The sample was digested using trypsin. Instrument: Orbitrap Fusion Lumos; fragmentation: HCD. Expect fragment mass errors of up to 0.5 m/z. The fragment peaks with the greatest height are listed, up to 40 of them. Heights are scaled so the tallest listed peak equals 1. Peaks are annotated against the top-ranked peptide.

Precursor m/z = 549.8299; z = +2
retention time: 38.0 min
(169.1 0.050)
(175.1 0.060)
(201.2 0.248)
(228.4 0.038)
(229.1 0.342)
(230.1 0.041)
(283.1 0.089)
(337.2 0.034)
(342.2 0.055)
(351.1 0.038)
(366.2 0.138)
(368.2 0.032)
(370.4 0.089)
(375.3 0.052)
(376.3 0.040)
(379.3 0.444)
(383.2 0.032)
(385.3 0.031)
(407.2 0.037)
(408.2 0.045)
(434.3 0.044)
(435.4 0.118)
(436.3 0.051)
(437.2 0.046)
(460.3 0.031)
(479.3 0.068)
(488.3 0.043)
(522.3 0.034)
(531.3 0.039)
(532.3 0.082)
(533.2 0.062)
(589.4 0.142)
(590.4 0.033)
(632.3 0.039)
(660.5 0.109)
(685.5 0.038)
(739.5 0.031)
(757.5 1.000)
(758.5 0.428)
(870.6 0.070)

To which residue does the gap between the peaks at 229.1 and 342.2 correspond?
The two peaks differ by 113.1; this matches leucine or isoleucine (L/I), residue mass 113.1.

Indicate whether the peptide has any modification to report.
No.

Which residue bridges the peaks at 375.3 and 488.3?
The spacing of 113.0 matches leucine or isoleucine (L/I), whose residue mass is 113.1.

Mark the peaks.
175.1: y1 +R, 375.3: y3 +IS, 488.3: y4 +L, 589.4: y5 +T, 660.5: y6 +A, 757.5: y7 +P, 379.3: y7++, 870.6: y8 +L, 229.1: b2 +DL, 342.2: b3 +L, 739.5: y7-H2O, 370.4: y7-H2O++, 201.2: a2, 590.4: y5 M+1, 758.5: y7 M+1

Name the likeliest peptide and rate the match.
DLLPATLISR
Reliability: 99%

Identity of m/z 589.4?
Ion y5 is the peak at m/z 589.4: the last 5 residues (TLISR), charge 1+.

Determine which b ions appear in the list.
b2 and b3.